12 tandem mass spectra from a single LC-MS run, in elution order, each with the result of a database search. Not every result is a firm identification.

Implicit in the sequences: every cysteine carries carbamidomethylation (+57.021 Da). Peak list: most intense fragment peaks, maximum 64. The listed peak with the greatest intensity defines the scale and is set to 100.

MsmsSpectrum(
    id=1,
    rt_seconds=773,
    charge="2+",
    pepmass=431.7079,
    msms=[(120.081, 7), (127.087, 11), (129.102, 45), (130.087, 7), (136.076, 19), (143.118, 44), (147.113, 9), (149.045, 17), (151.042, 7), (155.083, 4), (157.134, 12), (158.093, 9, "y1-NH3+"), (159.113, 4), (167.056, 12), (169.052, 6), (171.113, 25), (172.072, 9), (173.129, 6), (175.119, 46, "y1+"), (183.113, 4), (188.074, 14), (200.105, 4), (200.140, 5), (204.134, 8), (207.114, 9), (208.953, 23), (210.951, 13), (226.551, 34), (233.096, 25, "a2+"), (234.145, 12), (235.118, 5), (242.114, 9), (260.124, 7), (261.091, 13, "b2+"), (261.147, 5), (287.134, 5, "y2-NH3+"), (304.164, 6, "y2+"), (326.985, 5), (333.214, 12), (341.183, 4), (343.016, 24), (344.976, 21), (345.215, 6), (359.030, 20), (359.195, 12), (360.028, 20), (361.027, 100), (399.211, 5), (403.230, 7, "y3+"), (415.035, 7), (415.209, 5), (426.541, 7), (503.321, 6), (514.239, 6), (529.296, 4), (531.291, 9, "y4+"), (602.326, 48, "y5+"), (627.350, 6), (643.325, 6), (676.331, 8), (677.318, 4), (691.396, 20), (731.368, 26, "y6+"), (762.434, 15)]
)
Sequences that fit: {"MEAQVER": "95%"}
Mass error: -0.2 ppm; Cleavages seen: 6 of 6; Order not shown by the fragments: none

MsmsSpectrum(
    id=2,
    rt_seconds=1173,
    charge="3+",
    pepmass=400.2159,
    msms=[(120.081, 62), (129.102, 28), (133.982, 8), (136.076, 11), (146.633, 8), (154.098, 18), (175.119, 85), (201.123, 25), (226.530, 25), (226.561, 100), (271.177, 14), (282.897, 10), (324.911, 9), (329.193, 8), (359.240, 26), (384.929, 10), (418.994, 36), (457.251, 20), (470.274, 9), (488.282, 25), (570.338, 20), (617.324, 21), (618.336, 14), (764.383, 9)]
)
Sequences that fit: no confident match

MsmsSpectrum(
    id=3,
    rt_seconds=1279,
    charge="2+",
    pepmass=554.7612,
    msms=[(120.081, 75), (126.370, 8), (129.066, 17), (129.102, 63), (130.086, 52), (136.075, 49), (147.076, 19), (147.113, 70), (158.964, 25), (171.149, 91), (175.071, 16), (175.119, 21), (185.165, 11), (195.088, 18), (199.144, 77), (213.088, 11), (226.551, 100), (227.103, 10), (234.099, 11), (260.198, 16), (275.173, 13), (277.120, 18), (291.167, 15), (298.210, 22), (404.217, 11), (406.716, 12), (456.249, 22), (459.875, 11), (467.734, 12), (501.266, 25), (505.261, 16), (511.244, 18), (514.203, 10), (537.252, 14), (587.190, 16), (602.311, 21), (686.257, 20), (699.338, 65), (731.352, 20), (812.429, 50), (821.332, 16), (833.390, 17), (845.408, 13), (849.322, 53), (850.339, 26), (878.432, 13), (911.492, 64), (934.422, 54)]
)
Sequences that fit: no peptide assigned

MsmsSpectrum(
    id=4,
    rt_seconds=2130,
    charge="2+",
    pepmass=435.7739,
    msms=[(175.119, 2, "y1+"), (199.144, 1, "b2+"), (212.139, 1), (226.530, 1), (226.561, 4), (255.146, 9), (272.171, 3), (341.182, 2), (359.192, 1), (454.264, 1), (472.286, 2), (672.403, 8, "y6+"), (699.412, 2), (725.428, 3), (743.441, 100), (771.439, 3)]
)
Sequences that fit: {"VVTPVVTR": "30%", "another sequence or form": "70%"}

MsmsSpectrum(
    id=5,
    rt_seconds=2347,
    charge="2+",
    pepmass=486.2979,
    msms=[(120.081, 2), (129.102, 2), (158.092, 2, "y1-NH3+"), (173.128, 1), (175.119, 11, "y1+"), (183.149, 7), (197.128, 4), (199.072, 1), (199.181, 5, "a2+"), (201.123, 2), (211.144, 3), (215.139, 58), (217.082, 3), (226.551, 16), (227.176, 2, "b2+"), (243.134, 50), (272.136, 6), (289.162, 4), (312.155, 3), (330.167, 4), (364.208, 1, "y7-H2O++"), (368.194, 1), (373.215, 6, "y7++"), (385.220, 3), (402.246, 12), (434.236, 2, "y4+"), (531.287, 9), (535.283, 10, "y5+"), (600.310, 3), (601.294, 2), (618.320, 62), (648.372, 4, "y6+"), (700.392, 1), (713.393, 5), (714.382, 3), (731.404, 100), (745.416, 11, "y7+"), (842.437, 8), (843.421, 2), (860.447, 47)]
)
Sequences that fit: {"LIPLTSATR": "85%", "another sequence or form": "15%"}
Mass error: +0.1 ppm; Cleavages seen: 5 of 8; Protein match: Uncharacterized protein (FOMPIDRAFT_1032485, S8DSR7); Order not shown by the fragments: S6-T8
Likely co-fragmented peptide: IEISELNR/2 at m/z 487.27, with 243.134 b2+, 289.162 y2+, 402.246 y3+, 531.287 y4+, 618.320 y5+, 731.404 y6+, 860.447 y7+

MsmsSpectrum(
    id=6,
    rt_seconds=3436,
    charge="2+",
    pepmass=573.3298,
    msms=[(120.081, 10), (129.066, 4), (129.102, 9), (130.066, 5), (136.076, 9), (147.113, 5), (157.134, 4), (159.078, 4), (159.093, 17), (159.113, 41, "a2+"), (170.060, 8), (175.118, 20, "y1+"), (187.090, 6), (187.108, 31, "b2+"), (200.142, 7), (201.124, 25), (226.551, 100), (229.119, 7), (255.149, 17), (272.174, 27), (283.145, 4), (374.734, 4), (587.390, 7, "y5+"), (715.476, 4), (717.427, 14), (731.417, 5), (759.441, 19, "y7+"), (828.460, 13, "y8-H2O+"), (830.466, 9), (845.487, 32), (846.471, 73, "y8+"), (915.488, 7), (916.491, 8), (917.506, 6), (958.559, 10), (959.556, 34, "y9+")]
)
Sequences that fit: {"SVISGDSLVLR": "95%"}
Mass error: -0.1 ppm; Cleavages seen: 5 of 10; Order not shown by the fragments: S1-V2, G5-D6, S7-L10

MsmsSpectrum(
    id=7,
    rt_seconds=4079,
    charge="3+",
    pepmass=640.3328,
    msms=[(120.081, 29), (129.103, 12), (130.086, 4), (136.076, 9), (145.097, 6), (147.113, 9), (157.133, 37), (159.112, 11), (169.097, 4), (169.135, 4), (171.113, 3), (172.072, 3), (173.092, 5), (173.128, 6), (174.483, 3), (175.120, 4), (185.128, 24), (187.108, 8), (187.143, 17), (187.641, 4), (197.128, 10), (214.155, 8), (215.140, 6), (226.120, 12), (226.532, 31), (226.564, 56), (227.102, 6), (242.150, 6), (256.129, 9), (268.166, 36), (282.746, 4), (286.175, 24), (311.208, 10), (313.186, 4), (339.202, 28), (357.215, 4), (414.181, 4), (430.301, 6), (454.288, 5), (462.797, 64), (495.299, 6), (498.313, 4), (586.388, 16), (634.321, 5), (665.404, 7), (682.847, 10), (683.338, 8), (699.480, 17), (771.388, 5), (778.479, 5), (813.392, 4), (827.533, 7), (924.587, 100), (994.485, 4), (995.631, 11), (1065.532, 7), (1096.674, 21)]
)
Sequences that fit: not identified
Some peaks fit a peptide that may have been co-isolated: ALTAPQLGVVALK/2 at m/z 640.90, with 147.113 y1+, 185.128 b2+, 286.175 b3+, 357.215 b4+, 430.301 y4+, 586.388 y6+, 699.480 y7+, 827.533 y8+, 924.587 y9+, 995.631 y10+, 1096.674 y11+

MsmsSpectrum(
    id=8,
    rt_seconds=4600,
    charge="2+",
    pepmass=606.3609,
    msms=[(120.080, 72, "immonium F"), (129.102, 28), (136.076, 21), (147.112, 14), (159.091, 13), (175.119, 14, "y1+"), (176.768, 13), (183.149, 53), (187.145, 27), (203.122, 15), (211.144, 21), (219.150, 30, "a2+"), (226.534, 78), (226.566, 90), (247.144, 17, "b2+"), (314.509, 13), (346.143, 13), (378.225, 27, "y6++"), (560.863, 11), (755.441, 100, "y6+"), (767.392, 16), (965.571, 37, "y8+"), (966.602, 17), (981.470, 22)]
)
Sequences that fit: {"FVPIPLEQLR": "60%", "another sequence or form": "40%"}

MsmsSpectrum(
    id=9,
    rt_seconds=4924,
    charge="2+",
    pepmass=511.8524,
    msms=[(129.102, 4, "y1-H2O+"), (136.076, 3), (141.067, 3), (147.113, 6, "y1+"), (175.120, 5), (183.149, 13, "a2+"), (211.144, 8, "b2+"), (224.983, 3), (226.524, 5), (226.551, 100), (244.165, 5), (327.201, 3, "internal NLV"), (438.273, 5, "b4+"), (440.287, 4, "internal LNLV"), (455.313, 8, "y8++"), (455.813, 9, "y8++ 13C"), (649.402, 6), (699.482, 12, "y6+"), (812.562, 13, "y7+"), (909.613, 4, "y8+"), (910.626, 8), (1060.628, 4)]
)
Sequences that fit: {"LPLNLVLLK": "95%"}
Mass error: +0.3 ppm; Cleavages seen: 5 of 8; Order not shown by the fragments: L5-L8

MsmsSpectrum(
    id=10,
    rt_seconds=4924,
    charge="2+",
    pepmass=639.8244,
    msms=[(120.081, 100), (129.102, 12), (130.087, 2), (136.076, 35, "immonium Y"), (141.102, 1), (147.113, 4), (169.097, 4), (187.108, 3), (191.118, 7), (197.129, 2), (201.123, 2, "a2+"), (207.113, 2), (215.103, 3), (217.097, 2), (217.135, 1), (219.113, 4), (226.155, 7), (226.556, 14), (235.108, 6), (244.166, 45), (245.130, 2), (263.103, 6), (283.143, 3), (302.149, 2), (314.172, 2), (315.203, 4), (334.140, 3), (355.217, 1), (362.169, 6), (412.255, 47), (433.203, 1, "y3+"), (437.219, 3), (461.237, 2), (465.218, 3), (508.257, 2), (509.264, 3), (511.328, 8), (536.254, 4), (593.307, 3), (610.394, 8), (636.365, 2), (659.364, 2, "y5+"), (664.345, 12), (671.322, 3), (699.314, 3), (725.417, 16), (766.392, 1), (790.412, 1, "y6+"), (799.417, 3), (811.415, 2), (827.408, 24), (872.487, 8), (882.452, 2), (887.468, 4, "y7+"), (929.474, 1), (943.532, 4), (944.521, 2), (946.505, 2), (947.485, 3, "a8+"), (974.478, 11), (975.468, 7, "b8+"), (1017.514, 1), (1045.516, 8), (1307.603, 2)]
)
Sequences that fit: {"DLYPMLLEER": "55%", "another sequence or form": "45%"}
Likely co-fragmented peptide: KPFGYAYFAFDVVPAPK/3 at m/z 639.67, with 147.113 y1+, 226.155 b2+, 244.166 y2+, 315.203 y3+, 412.255 y4+, 593.307 b5+, 610.394 y6+, 664.345 b6+, 725.417 y7+, 827.408 b7+, 872.487 y8+, 974.478 b8+, 1045.516 b9+, 1307.603 b11+

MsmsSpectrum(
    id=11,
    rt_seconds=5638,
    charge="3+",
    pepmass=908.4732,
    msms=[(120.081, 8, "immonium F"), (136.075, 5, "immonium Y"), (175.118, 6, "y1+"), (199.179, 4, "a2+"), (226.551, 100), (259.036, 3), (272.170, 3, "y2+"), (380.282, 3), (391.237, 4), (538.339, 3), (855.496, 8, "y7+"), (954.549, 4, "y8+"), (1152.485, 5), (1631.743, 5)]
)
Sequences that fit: {"IIFYRDGVSEGEFQQVIDLELPR": "60%", "another sequence or form": "40%"}

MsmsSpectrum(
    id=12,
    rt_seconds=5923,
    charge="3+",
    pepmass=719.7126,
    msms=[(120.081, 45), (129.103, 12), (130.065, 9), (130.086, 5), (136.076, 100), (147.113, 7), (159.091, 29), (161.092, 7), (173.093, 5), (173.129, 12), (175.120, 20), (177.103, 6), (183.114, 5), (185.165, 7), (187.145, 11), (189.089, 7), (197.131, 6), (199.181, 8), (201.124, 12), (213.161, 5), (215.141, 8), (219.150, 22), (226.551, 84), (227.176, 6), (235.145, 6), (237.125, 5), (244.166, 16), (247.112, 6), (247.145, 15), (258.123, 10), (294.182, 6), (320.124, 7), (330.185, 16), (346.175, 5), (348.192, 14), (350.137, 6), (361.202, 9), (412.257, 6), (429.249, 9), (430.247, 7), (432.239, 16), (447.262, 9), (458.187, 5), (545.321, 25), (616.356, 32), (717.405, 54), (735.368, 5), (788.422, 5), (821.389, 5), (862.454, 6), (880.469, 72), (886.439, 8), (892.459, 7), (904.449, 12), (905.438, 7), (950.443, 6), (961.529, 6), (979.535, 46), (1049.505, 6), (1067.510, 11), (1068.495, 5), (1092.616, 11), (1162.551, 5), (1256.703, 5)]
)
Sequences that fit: no peptide assigned

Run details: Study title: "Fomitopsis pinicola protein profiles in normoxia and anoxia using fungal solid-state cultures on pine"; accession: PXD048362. The sample material stems from Fomitopsis pinicola. The peptides come from proteins digested with trypsin. The spectra were recorded on Orbitrap Exploris 480.